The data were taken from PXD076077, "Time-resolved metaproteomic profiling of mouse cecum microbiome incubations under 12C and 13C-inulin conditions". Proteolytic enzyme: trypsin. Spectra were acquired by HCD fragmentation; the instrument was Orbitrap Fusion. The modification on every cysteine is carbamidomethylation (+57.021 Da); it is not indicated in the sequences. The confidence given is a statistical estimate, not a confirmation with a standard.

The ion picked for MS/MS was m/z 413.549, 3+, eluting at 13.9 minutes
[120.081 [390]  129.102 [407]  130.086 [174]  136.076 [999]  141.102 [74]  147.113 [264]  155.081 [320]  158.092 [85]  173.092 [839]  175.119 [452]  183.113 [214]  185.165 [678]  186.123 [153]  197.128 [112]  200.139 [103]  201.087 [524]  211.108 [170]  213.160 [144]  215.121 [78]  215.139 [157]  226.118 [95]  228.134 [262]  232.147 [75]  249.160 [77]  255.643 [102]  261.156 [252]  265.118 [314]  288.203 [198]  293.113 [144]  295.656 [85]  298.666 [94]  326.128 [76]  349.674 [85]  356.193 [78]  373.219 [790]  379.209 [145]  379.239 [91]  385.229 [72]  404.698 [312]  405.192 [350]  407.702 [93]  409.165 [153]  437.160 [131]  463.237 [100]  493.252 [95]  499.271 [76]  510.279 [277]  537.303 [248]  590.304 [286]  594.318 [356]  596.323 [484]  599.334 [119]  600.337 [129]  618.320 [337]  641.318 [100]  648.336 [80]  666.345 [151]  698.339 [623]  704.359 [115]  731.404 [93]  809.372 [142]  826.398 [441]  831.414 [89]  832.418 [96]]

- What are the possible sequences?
  AELVQGMHPTR, 99%

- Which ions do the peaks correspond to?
  158.092 = y1-17 | 173.092 = a2 | 175.119 = y1 | 201.087 = b2 | 255.643 = y4^2 | 326.128 = int(GMH) | 349.674 = y6^2 | 356.193 = y3-17 | 373.219 = y3 | 404.698 = y7-18^2 | 405.192 = y7-17^2 | 463.237 = y8^2 | 493.252 = y4-17 | 510.279 = y4 | 641.318 = y5 | 698.339 = y6 | 809.372 = y7-17 | 826.398 = y7

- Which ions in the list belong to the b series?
  b2.

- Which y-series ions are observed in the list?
  y1, y3, y4, y5, y6, y7 and y8.